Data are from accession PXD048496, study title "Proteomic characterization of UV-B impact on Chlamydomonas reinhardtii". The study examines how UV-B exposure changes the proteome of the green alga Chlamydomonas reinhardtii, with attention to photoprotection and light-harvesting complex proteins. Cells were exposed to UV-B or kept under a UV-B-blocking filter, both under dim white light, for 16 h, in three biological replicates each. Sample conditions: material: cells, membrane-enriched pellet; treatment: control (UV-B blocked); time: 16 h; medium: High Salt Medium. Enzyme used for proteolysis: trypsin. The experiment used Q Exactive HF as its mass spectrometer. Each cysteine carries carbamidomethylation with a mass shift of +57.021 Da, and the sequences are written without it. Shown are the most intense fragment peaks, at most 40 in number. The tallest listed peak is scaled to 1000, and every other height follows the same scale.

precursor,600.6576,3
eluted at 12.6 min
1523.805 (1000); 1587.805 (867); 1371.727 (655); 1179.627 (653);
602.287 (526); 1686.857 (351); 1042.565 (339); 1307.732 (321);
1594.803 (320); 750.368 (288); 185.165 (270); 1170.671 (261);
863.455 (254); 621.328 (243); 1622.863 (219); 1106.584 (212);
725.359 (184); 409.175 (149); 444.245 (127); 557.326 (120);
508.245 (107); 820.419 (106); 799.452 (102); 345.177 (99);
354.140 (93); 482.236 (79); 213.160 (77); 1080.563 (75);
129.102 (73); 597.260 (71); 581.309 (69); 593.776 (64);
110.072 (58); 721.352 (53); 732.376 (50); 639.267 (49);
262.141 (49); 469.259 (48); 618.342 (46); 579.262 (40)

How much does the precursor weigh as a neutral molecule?
The calculation (m/z − 1.00728) × 3 returns 1798.951 Da.

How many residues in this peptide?
Residue count: 15.

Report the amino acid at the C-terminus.
K (lysine).

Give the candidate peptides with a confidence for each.
1) LVSEHKDKLELVM[Oxidation]DK | 99%

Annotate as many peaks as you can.
262.141 (y2); 409.175 (y3); 508.245 (y4); 621.328 (y5); 750.368 (y6); 863.455 (y7); 1106.584 (y9); 1371.727 (y11); 1587.805 (y13); 1686.857 (y14); 213.160 (b2); 469.259 (b8++); 1179.627 (b10); 129.102 (y1-H2O); 345.177 (y3-CH4SO); 444.245 (y4-CH4SO); 557.326 (y5-CH4SO); 799.452 (y7-CH4SO); 1170.671 (y10-CH4SO); 1307.732 (y11-CH4SO); 1523.805 (y13-CH4SO); 581.309 (b10-H2O++); 185.165 (a2); 354.140 (int SEH); 482.236 (int SEHK); 110.072 (imm H)

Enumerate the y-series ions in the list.
y2, y3, y4, y5, y6, y7, y9, y11, y13 and y14.

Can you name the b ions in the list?
b2, b8 and b10.